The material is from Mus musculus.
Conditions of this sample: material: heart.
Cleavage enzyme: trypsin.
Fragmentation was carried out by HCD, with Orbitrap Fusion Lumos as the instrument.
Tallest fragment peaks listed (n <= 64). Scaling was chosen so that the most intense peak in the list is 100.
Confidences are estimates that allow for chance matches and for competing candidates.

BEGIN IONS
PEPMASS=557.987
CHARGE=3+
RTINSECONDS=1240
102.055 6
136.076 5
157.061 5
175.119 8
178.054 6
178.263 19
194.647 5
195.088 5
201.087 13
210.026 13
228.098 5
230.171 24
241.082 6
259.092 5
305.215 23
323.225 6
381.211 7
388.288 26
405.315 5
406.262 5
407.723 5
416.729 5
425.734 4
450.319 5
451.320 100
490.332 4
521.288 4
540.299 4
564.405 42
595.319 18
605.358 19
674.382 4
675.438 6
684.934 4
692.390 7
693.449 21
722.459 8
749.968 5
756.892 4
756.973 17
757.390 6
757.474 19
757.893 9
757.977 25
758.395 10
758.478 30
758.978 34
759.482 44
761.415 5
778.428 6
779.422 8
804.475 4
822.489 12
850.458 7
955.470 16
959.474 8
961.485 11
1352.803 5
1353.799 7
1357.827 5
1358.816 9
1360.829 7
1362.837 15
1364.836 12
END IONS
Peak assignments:
y1 451.320
y2 564.405
intact tag 305.215
y3 693.449
b3 605.358
y4 822.489
b7-18 961.485
b5 779.422
b4 692.390
b6 850.458
b5-18^2+ 381.211
immonium E 102.055
y3-18 675.438
b6-18^2+ 416.729
b5-18 761.415
a1 405.315
y4-18 804.475
b2 490.332
b4-18 674.382
b6^2+ 425.734
Potential peptides:
#1 K(tmtpro)GDSSAEELK(tmtpro), probability 75%
#2 (tmtpro)-KGDSSAEELK(tmtpro), probability 25%
The doubt is over which residue is modified.
Species: Mus musculus